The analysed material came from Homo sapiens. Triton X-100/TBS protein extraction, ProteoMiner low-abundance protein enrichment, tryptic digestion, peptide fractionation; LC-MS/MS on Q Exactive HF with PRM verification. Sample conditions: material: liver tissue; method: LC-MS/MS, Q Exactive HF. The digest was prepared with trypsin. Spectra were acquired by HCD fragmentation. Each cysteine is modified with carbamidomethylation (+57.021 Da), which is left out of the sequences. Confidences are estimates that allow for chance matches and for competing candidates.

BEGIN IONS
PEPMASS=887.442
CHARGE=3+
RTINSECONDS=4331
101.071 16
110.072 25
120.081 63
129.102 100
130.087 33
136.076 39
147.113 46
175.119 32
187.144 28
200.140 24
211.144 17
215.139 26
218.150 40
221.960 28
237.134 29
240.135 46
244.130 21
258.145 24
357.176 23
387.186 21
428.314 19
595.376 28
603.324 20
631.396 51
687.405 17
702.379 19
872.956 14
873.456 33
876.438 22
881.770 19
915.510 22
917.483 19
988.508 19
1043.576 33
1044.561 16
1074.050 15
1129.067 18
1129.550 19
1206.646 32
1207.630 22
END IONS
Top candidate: [Carbamyl]-TLEQTGHVSSENKYQDILNEIAK
P(correct): 0.90
Modified residues: carbamylation on the N-terminus
Formula: C113H182N32O42
Monoisotopic mass: 2659.3089 Da
Share of listed intensity explained: 53%
Bond coverage: 9 of 22
Stretches of unproven order: T1-L2, Q4-V8, S9-K13, D16-I17, L18-I21
Interpreted peaks: [(101.071, "imm. Q"), (110.072, "imm. H"), (129.102, "y1-H2O"), (130.087, "y1-NH3"), (136.076, "imm. Y"), (147.113, "y1"), (200.140, "y2-H2O"), (218.150, "y2"), (240.135, "b2-H2O"), (258.145, "b2"), (357.176, "int(QDI)"), (387.186, "b3"), (687.405, "y6"), (876.438, "y15 2+"), (881.770, "precursor-NH3 3+"), (915.510, "y8"), (1043.576, "y9"), (1129.067, "y20-NH3 2+"), (1206.646, "y10")]